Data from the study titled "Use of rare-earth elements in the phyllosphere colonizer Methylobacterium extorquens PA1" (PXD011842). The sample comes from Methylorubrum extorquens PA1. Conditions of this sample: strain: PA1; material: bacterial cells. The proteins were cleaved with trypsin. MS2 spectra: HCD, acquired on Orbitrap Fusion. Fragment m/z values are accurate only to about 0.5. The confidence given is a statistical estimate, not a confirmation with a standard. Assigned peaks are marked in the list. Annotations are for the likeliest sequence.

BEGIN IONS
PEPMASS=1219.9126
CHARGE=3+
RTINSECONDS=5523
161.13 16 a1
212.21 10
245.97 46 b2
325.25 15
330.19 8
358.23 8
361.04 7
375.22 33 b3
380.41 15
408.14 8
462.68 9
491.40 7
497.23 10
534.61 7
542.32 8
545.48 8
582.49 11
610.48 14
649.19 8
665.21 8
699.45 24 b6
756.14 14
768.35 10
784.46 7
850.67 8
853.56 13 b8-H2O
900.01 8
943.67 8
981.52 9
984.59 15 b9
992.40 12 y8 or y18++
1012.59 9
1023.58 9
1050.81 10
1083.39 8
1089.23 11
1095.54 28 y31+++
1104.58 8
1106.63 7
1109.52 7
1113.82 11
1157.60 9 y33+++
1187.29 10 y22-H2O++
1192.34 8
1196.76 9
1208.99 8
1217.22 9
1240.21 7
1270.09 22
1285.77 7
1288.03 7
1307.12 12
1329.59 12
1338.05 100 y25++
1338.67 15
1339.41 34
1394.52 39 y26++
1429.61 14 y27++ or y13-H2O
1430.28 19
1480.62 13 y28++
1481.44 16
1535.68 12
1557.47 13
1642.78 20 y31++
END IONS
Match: [Carbamidomethyl]-MGEPNLTALPVSSYSATFTVSPEGDGSKVEWMGR
Estimated probability: 0.40